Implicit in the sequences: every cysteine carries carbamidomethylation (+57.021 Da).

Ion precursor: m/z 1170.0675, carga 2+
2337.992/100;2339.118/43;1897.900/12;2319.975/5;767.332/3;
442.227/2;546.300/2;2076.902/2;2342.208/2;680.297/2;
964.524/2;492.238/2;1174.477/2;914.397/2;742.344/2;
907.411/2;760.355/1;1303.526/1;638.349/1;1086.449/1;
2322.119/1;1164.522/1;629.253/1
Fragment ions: {"y5": 546.300, "y9": 964.524, "y17": 1897.900, "b5": 442.227, "b7 +PV": 638.349, "precursor": 2339.118}
Proposed peptide: DIGGVPVYGECEVSAFIGSQVR
Conf.: tentative, 60%
Another precursor seems to contribute: EMGLTDLFQESGDFSGMTSER, charge 2, m/z 1169.00; its peaks: y4 492.238, y6 680.297, b7 760.355, y7 767.332, y8 914.397, y10 1086.449, b10 1164.522, y19 2076.902

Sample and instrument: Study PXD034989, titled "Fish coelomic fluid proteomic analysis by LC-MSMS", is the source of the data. Peptides were generated by digestion with trypsin. Source instrument: timsTOF Pro.